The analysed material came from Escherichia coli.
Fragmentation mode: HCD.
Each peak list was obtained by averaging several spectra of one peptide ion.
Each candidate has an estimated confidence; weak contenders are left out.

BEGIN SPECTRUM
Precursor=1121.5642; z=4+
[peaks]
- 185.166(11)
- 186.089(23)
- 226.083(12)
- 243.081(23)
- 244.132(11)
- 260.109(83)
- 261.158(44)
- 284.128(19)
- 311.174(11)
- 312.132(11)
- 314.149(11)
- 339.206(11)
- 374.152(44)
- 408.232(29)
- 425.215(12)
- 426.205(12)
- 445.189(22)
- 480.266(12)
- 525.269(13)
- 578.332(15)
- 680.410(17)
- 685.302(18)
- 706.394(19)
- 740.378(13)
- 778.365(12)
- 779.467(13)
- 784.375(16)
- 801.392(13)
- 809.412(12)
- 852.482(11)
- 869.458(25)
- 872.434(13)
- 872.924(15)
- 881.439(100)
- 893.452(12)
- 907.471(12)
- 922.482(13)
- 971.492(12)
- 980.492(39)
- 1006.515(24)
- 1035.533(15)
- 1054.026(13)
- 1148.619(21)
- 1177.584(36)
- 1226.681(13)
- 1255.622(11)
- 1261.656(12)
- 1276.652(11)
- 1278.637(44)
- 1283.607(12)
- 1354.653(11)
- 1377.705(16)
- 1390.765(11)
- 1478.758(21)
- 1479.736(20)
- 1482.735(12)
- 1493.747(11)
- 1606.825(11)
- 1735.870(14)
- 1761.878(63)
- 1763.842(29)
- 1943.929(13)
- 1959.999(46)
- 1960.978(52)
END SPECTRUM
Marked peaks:
186.089 → int. NA
243.081 → b2-NH3
244.132 → y3-NH3
260.109 → b2
261.158 → y3
284.128 → int. PGE
314.149 → int. QNA
374.152 → b3
408.232 → y4
445.189 → b4
578.332 → y6
685.302 → b7-NH3
706.394 → y7
784.375 → b8-NH3
801.392 → b8
869.458 → y8
872.434 → y17-H2O^2
872.924 → y17-NH3^2
881.439 → y17^2
971.492 → y19-H2O^2
980.492 → y19^2
1006.515 → y9
1054.026 → y20^2
1177.584 → y11
1278.637 → y12
1377.705 → y13
1478.758 → y14
1735.870 → y33^2
1761.878 → y17
Peptide candidates: {"MQNAGSLVVLGSINADHILN[+0.9840]LQSFPTPGETVTGNHYQVAFGGK": "weak, 45%", "MQNAGSLVVLGSIN[+0.9840]ADHILNLQSFPTPGETVTGNHYQVAFGGK": "weak, 45%"}
Protein match: Ribokinase (rbsK, P0A9J6)
Taxon: Escherichia coli